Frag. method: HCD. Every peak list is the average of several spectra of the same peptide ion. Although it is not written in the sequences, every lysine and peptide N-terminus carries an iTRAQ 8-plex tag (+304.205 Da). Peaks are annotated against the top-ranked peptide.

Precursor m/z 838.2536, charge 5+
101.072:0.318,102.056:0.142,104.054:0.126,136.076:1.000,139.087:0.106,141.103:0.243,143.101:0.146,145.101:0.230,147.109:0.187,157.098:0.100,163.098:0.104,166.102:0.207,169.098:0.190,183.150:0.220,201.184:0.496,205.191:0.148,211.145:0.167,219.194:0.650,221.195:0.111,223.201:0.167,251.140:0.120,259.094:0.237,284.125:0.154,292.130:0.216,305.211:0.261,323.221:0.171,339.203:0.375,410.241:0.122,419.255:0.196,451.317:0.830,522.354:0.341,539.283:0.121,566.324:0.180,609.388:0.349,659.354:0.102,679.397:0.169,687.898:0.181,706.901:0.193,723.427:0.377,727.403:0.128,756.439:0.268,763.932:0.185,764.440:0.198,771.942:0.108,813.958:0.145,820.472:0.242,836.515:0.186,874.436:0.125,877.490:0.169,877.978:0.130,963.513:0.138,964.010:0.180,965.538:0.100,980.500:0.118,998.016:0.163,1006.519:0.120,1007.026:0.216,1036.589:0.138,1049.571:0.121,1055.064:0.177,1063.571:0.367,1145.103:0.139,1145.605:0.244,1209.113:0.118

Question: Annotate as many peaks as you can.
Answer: [(451.32, "y1 +K"), (522.35, "y2 +A"), (609.39, "y3 +S"), (723.43, "y4 +N"), (836.52, "y5 +L"), (1036.59, "y7 +AE"), (687.90, "y10++ +PLQ"), (771.94, "y12++ +PA"), (419.26, "b1 +N"), (566.32, "b2 +F"), (679.40, "b3 +I"), (980.50, "b6 +EGD"), (706.90, "b7++ +K"), (756.44, "b8++ +V"), (877.49, "b10++ +NQ"), (963.51, "b12++ +GD"), (1007.03, "b13++ +S"), (1063.57, "b14++ +L"), (1145.10, "b15++ +Y"), (1209.11, "b16++ +Q"), (410.24, "y5-NH3++"), (998.02, "b13-H2O++"), (1055.06, "b14-NH3++"), (141.10, "internal-PA-CO"), (169.10, "internal-PA"), (183.15, "internal-PL-CO"), (211.15, "internal-PL"), (284.13, "internal-DPA"), (292.13, "internal-YQ"), (339.20, "internal-PLQ"), (539.28, "internal-PLQAE"), (101.07, "imm(Q)"), (102.06, "imm(E)"), (136.08, "imm(Y)"), (305.21, "whole tag"), (877.98, "b10++ M+1"), (964.01, "b12++ M+1"), (1145.61, "b15++ M+1")]

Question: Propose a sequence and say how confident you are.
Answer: NFIEGDKVNQGDSLYQIDPAPLQAELNSAK (confidence 99%)